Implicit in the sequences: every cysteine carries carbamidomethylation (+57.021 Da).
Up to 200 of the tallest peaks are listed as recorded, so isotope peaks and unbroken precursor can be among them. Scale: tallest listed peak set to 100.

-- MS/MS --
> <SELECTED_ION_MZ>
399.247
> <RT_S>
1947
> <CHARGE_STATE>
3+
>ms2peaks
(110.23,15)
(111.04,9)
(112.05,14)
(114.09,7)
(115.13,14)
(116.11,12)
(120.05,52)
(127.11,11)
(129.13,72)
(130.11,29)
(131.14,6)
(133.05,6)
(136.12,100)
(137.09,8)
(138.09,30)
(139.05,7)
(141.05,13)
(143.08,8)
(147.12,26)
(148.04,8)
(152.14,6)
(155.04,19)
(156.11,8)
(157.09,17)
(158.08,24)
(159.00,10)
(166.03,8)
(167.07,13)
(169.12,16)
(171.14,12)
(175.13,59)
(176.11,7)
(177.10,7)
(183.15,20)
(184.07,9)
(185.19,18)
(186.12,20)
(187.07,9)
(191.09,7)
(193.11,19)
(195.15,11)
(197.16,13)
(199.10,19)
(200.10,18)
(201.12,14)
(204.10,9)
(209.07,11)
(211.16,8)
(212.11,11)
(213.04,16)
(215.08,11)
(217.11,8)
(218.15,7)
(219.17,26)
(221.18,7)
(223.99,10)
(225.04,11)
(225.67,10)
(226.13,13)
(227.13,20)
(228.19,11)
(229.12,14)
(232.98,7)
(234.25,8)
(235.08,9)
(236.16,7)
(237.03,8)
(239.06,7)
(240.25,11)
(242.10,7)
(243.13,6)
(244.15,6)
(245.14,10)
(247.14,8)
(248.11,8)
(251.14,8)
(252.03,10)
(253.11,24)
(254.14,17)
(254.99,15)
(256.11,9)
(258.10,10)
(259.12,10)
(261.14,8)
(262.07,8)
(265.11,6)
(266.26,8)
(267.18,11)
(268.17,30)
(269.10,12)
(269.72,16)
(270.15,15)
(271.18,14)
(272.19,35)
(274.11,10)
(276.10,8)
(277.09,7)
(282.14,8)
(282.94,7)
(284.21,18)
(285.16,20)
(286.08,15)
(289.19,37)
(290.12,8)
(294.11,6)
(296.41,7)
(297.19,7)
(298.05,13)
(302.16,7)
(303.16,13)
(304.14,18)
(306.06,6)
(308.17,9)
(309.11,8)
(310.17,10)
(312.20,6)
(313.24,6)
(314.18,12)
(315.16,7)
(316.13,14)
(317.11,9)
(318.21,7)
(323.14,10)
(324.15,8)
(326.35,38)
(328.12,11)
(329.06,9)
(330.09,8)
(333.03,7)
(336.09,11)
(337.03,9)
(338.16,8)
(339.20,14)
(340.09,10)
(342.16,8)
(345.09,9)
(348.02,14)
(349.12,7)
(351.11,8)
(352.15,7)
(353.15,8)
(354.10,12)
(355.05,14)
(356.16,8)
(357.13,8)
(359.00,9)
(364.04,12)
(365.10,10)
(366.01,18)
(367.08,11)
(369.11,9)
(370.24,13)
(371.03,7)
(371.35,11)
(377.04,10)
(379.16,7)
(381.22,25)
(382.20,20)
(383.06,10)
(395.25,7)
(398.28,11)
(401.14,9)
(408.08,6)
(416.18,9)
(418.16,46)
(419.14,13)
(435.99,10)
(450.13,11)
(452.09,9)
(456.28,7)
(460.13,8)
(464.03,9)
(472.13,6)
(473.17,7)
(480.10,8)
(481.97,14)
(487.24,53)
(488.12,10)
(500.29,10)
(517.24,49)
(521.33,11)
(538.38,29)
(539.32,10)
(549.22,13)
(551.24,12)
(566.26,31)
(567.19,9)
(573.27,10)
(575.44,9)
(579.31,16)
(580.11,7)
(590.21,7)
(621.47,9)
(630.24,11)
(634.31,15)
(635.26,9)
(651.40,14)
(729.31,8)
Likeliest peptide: KRIPALVENR, 99%
PTMs: none | Calculated monoisotopic mass: 1194.7197 Da | Matched intensity: 12% | Bond coverage: 6 of 9 | Protein's organism: Escherichia coli
Annotation: 175.13 y1 | 268.17 b2-NH3 | 285.16 b2 | 289.19 y2 | 370.24 a3 | 418.16 y3 | 419.14 y3 13C | 456.28 y8^2 | 517.24 y4 | 566.26 b5 | 567.19 b5 13C

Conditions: Sample: Escherichia coli. Sample details: material: cells. Digestion: trypsin. The experiment used Orbitrap Fusion Lumos as its mass spectrometer. Low-resolution MS/MS; allow 0.5 m/z on fragment masses.